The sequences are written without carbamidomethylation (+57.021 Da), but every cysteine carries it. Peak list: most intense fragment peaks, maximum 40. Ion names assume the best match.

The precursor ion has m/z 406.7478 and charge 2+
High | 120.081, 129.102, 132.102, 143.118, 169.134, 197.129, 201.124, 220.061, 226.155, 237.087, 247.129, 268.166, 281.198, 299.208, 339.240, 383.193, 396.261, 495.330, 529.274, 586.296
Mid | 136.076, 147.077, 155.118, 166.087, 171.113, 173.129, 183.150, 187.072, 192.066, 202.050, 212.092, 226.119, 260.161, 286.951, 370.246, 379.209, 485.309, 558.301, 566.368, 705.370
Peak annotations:
mz,ion
132.102,y1
247.129,y2
268.166,AVP internal
281.198,b3-H2O
299.208,b3
383.193,PVAD internal
396.261,b4
495.330,b5
566.368,b6
Interpretation: KAVPVADL, probability 0.99
Formula: C37H65N9O11; Precursor error: +0.9 ppm; Explained intensity: 28%; Backbone bonds with an ion: 5 of 7; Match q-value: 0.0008; Measured neutral mass: 811.481 Da; Peptide ends: one end was not made by the enzyme

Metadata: The biological material was derived from Caenorhabditis elegans. Experimental condition: strain: syp-4::ha(ie29); gfp::cosa-1(meIs8); genotype: HA-tagged SYP-4, GFP-tagged COSA-1; material: meiotic nuclei from germline; time: young adult (48 hours after L1); medium: peptone-enriched nematode growth medium with E. coli OP50; treatment: bait: anti-HA antibody (SYP-4::HA); extract: anti-HA immunoprecipitation, in-gel digestion. Protease used: chymotrypsin.